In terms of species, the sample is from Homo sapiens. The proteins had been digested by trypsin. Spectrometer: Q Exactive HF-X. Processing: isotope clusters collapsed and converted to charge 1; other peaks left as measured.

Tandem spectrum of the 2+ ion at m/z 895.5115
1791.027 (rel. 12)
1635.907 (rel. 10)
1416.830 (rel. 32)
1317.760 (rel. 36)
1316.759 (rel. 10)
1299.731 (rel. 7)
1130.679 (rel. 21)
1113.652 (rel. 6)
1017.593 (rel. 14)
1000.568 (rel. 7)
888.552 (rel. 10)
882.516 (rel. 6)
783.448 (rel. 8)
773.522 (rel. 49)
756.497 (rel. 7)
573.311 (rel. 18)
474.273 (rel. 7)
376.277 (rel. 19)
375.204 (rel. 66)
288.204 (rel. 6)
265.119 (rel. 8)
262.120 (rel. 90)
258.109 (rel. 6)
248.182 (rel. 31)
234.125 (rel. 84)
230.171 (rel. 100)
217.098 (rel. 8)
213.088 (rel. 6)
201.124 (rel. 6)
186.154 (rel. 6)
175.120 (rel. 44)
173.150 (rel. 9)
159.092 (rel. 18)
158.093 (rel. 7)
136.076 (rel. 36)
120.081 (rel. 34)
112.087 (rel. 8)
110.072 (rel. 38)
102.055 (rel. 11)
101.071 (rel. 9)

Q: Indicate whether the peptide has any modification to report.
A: Yes, a TMT 6/10/11-plex tag on K10.

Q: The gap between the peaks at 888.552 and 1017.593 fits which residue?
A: For a gap of 129.041, the match is glutamate (E), with residue mass 129.043.

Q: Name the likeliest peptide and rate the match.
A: NFIVWLEDQK(+229.16)IR
Est. probability: 99%
Also possible: n/a

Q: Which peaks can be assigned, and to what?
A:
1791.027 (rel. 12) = none
1635.907 (rel. 10) = none
1416.830 (rel. 32) = none
1317.760 (rel. 36) = none
1316.759 (rel. 10) = y8
1299.731 (rel. 7) = y8-NH3
1130.679 (rel. 21) = y7
1113.652 (rel. 6) = y7-NH3
1017.593 (rel. 14) = y6
1000.568 (rel. 7) = y6-NH3
888.552 (rel. 10) = y5
882.516 (rel. 6) = none
783.448 (rel. 8) = none
773.522 (rel. 49) = y4
756.497 (rel. 7) = y4-NH3
573.311 (rel. 18) = none
474.273 (rel. 7) = b4
376.277 (rel. 19) = none
375.204 (rel. 66) = b3
288.204 (rel. 6) = y2
265.119 (rel. 8) = none
262.120 (rel. 90) = b2
258.109 (rel. 6) = none
248.182 (rel. 31) = none
234.125 (rel. 84) = a2
230.171 (rel. 100) = whole tag
217.098 (rel. 8) = none
213.088 (rel. 6) = none
201.124 (rel. 6) = none
186.154 (rel. 6) = none
175.120 (rel. 44) = y1
173.150 (rel. 9) = none
159.092 (rel. 18) = W immonium
158.093 (rel. 7) = y1-NH3
136.076 (rel. 36) = none
120.081 (rel. 34) = F immonium
112.087 (rel. 8) = R-NH3 immonium
110.072 (rel. 38) = none
102.055 (rel. 11) = E immonium
101.071 (rel. 9) = Q immonium

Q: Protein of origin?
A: RNA transcription, translation and transport factor protein (RTRAF, Q9Y224), residues 27 to 38.

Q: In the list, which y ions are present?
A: y1, y2, y4, y5, y6, y7 and y8.